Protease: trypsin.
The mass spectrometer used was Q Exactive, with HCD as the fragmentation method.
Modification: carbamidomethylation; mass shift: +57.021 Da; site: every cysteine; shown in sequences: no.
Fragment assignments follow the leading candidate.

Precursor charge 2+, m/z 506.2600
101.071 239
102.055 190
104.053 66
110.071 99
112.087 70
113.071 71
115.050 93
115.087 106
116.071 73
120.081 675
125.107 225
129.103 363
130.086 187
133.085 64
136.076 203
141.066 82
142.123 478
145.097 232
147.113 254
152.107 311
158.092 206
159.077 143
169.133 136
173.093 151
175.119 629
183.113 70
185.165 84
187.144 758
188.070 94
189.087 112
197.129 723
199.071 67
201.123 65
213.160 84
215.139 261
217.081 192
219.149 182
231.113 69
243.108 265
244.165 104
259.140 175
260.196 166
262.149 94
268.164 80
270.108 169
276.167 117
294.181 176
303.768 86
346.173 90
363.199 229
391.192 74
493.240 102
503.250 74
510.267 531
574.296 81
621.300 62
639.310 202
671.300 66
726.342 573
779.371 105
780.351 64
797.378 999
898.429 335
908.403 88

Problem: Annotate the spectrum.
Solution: 175.119 (y(1)), 276.167 (y(2)), 363.199 (y(3)), 510.267 (y(4)), 639.310 (y(5)), 726.342 (y(6)), 797.378 (y(7)), 898.429 (y(8)), 215.139 (b(2)), 158.092 (y(1)-NH3), 259.140 (y(2)-NH3), 346.173 (y(3)-NH3), 493.240 (y(4)-NH3), 621.300 (y(5)-H2O), 779.371 (y(7)-H2O), 780.351 (y(7)-NH3), 197.129 (b(2)-H2O), 268.164 (b(3)-H2O), 187.144 (a(2)), 141.066 (int. AS-H2O), 145.097 (int. TA-CO), 159.077 (int. AS), 173.093 (int. TA), 189.087 (int. ST), 199.071 (int. SE-H2O), 217.081 (int. SE), 102.055 (imm(E)), 112.087 (imm(R-NH3)), 120.081 (imm(F))

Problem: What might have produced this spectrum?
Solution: LTASEFSTR
Chance of being right: 99%
Alternative assignments: none close

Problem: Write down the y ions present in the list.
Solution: y1, y2, y3, y4, y5, y6, y7 and y8.

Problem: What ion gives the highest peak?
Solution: m/z 797.378 represents y(7), namely the last 7 residues (ASEFSTR), charge 1+.